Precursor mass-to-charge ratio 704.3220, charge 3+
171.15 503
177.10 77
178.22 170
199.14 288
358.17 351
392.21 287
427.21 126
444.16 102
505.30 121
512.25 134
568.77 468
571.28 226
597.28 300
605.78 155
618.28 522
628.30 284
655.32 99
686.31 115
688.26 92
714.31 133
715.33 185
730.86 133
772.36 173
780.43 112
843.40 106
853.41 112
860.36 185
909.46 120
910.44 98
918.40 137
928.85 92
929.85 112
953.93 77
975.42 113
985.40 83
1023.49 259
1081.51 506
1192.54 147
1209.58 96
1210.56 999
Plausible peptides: {"GFP[+15.9949]GEM[+15.9949]GPIGP[+15.9949]P[+15.9949]GPQGPP[+15.9949]GER": "35%"}
Peak annotations: 571.28 (y5), 628.30 (y6), 853.41 (y8), 427.21 (y8++), 910.44 (y9), 1023.49 (y10), 512.25 (y10++), 568.77 (y11++), 597.28 (y12++), 730.86 (y15++), 953.93 (y19++), 918.40 (b9), 975.42 (b10), 177.10 (a2)

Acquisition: Sampled organism(s): Homo sapiens. The study characterizes the extracellular matrix of primary liver cancers (hepatocellular carcinoma and cholangiocarcinoma) by decellularizing tumor and adjacent liver tissue and profiling the matrix proteome, alongside mechanical testing. Tumor and adjacent non-tumor matrix scaffolds from patients were analyzed by label-free proteomics, some with repeat injections. Digestion protease: trypsin. Mass spectrometer Orbitrap Fusion Lumos, fragmentation HCD.